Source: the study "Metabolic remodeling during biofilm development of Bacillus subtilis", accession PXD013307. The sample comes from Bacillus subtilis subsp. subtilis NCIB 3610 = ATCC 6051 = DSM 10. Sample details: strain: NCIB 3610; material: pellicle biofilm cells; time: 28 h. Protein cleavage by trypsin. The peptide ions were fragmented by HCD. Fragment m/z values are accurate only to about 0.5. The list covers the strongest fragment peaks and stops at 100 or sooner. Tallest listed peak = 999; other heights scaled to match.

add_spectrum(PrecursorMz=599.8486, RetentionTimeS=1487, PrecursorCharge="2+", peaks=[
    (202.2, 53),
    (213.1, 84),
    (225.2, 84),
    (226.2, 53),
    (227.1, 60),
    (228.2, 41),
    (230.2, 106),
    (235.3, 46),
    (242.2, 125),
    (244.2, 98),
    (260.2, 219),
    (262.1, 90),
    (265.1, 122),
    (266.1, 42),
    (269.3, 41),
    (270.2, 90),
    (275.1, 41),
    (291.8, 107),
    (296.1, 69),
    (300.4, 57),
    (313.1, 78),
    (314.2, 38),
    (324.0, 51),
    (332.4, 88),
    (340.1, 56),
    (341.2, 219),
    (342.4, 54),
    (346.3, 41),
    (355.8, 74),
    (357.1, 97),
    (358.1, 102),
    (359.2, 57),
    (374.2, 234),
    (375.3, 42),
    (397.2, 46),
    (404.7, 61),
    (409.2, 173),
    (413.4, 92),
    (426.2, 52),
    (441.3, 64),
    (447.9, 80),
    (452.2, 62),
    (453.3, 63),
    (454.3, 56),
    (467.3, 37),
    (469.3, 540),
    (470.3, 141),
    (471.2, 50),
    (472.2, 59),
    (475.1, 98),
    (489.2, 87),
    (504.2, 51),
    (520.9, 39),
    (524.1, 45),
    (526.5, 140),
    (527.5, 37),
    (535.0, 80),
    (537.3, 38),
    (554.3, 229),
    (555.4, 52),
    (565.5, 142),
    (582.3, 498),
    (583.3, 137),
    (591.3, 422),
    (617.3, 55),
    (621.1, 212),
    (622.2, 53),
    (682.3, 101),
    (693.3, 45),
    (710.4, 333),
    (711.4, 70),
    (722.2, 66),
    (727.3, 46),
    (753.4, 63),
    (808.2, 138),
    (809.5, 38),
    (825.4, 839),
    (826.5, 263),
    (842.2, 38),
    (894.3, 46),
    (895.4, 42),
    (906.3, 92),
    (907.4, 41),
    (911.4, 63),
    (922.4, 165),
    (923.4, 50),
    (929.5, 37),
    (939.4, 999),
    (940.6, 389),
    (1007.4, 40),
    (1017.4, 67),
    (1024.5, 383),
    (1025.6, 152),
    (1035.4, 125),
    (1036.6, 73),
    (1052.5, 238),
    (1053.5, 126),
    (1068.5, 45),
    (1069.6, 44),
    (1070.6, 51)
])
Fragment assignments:
mz,ion
260.2,y2 +IK
374.2,y3 +N
489.2,y4 +D
617.3,y5 +Q
929.5,y8 +AQL
270.2,b2 +RI
341.2,b3 +A
469.3,b4 +Q
582.3,b5 +L
291.8,b5^2
710.4,b6 +Q
825.4,b7 +D
413.4,b7^2
939.4,b8 +N
1052.5,b9 +I
357.1,y3-NH3
472.2,y4-NH3
452.2,b4-NH3
693.3,b6-NH3
922.4,b8-NH3
1035.4,b9-NH3
313.1,a3
441.3,a4
554.3,a5
242.2,a2 or y2-H2O
1024.5,a9 or y9-H2O
591.3,precursor-H2O^2
375.3,y3 iso1
470.3,b4 iso1
583.3,b5 iso1
711.4,b6 iso1
826.5,b7 iso1
923.4,b8-NH3 iso1
940.6,b8 iso1
1036.6,b9-NH3 iso1
1053.5,b9 iso1
Putative peptide: RIAQLQDNIK (confidence 99%)
PTMs: none
Calculated mass: 1197.6830 Da
Precursor error: -0.3 ppm
Protein: Uncharacterized protein YceH (yceH, O34833)